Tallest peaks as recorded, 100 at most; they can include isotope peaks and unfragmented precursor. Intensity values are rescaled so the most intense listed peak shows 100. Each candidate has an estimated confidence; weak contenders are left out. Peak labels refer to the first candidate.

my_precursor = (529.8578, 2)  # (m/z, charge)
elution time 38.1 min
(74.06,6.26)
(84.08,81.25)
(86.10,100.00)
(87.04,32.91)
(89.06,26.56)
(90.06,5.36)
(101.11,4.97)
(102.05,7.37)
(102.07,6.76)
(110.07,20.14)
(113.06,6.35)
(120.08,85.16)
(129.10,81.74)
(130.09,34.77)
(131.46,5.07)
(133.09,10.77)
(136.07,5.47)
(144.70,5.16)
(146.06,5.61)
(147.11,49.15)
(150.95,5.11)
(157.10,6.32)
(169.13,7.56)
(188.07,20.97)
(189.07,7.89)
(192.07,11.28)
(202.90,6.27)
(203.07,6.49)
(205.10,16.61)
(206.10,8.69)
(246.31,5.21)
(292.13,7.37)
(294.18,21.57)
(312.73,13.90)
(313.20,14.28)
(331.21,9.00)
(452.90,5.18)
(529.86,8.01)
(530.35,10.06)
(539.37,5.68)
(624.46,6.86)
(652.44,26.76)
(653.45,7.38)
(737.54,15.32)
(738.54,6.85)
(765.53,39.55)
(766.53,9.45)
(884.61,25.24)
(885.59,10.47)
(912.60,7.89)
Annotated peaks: 147.11 y1 | 294.18 y2 | 157.10 b2 | 539.37 b5 | 652.44 b6 | 765.53 b7 | 912.60 b8 | 130.09 y1-NH3 | 885.59 y7-NH3 | 129.10 a2 | 624.46 a6 | 737.54 a7 | 884.61 a8 | 529.86 parent++ | 84.08 imm K-NH3 | 86.10 imm L/I | 101.11 imm K | 120.08 imm F | 530.35 parent++ isotope | 653.45 b6 isotope | 738.54 a7 isotope | 766.53 b7 isotope
Candidates: {"GVLRLLLFK": "very high"}
Elemental formula: C52H91N13O10 | Monoisotopic mass: 1057.7012 Da | Precursor mass error: -0.1 ppm | Bonds covered: 5 of 8 | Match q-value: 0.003 | Source protein: Pre T-cell antigen receptor alpha (PTCRA, Q6ISU1) | Taxon: Homo sapiens | Precursor neutral mass: 1057.701 Da

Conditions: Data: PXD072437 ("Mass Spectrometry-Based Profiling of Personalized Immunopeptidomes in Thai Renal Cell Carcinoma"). The sample is from Homo sapiens. Conditions of this sample: material: kidney tumour tissue; clinical group: renal cell carcinoma; extract: HLA class I immunopeptides (W6/32 immunoprecipitation); fraction: 9. The peptides were not produced by a protease digestion step. MS used: Q Exactive HF.